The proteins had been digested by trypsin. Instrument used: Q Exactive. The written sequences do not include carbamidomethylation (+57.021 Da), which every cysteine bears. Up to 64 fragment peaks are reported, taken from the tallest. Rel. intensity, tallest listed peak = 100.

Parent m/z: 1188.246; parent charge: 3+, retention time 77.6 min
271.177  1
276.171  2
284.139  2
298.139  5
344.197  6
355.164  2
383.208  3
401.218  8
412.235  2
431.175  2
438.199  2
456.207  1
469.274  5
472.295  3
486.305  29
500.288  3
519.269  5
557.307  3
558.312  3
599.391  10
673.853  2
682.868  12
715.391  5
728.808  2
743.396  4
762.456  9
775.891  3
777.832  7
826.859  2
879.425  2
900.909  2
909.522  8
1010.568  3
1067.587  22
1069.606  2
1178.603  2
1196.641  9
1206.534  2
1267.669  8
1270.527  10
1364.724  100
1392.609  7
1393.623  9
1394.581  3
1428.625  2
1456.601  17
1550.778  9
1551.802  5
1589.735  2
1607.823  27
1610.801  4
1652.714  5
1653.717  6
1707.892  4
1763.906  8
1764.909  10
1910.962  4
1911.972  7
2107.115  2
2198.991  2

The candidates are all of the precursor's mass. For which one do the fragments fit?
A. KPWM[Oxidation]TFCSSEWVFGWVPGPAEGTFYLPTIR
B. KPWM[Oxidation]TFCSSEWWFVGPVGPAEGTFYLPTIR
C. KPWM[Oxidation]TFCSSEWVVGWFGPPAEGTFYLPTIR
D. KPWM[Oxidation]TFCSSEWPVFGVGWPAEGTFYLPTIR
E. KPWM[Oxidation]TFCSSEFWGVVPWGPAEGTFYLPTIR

D, i.e. KPWM[Oxidation]TFCSSEWPVFGVGWPAEGTFYLPTIR.

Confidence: near certain
Fragment assignments: 271.18 -> y_2-NH3 | 284.14 -> PW internal | 298.14 -> PAE internal | 344.20 -> PVF internal | 355.16 -> PAEG internal | 383.21 -> WPV internal | 401.22 -> PVFG internal | 412.24 -> b_3 | 431.18 -> PWM[Oxidation] internal | 456.21 -> PAEGT internal | 469.27 -> y_4-NH3 | 486.31 -> y_4 | 500.29 -> PVFGV internal | 557.31 -> PVFGVG internal | 599.39 -> y_5 | 673.85 -> y_12-H2O++ | 682.87 -> y_12++ | 728.81 -> b_11++ | 762.46 -> y_6 | 775.89 -> y_13++ | 826.86 -> b_13++ | 909.52 -> y_7 | 1010.57 -> y_8 | 1067.59 -> y_9 | 1178.60 -> y_10-H2O | 1196.64 -> y_10 | 1206.53 -> b_10-CH4SO | 1267.67 -> y_11 | 1270.53 -> b_10 | 1364.72 -> y_12 | 1392.61 -> b_24-NH3++ | 1456.60 -> b_11 | 1550.78 -> y_13 | 1607.82 -> y_14 | 1652.71 -> b_13 | 1653.72 -> b_13 M+1 | 1763.91 -> y_16 | 1764.91 -> y_16 M+1 | 1910.96 -> y_17 | 1911.97 -> y_17 M+1 | 2107.12 -> y_19 | 2198.99 -> b_18